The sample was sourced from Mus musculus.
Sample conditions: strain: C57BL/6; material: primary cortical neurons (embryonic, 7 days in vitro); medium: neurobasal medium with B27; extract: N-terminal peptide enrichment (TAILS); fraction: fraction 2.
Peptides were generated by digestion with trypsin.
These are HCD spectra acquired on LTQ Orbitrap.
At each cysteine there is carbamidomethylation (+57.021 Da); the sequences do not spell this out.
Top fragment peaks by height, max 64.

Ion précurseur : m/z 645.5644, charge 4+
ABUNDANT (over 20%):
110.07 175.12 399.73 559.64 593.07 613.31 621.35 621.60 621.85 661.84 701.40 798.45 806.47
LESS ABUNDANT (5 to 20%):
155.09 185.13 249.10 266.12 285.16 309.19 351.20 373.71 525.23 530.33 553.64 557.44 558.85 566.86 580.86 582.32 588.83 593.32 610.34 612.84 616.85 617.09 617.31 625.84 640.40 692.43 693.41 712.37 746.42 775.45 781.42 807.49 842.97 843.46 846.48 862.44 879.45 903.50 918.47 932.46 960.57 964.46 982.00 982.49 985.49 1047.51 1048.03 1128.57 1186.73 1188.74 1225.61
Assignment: HQGVMVGM(ox)GQK(me2)DSYVGDEAQSK(me2)R (0.30) / none of these (0.70)
Neutral mass: 2578.228 Da
Fragment matches:
imm(H) 110.07
y1+ 175.12
b2-NH3+ 249.10
b2+ 266.12
y5++ 309.19
y6++ 373.71
y6+ 746.42
y15++ 862.44
y8+ 918.47
y17-CH4SO++ 932.46
y17++ 964.46